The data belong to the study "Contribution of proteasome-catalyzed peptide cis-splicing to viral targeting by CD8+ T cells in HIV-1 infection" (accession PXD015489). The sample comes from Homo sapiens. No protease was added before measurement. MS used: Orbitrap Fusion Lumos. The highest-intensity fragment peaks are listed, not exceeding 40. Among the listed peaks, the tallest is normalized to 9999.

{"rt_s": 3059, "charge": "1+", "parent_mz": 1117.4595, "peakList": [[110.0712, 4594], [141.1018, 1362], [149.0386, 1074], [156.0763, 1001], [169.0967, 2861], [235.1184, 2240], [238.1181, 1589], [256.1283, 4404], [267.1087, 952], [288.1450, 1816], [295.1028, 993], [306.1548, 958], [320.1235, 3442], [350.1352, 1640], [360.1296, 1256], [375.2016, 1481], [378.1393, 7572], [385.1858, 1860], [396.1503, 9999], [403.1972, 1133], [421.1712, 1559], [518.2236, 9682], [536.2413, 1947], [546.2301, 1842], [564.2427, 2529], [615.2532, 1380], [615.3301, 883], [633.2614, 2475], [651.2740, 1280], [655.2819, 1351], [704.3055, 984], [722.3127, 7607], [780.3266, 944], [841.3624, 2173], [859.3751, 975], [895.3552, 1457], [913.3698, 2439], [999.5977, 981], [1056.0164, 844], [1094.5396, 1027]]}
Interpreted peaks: 396.1503 -> b3, 518.2236 -> int. PASFD, 722.3127 -> y6, 110.0712 -> immonium H, 256.1283 -> int. PAS, 320.1235 -> y2, 169.0967 -> int. PA, 564.2427 -> b5, 633.2614 -> b6-H2O, 913.3698 -> b8, 235.1184 -> int. HP, 841.3624 -> y7-H2O, 546.2301 -> b5-H2O, 350.1352 -> int. SFD, 238.1181 -> int. PAS-H2O, 421.1712 -> int. ASFD, 895.3552 -> b8-H2O, 141.1018 -> int. PA-CO, 651.2740 -> b6, 403.1972 -> int. PASF, 704.3055 -> y6-H2O, 859.3751 -> y7, 306.1548 -> int. HPA, 267.1087 -> int. EH, 780.3266 -> b7-H2O
Rank 1: EEHPASFDW
Estimated probability: 0.99
Modified residues: none
Formula: C51H64N12O17
Explained intensity: 74%
Backbone bonds with an ion: 6 of 8
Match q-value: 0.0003
Species: Homo sapiens
Observed mass: 1116.452 Da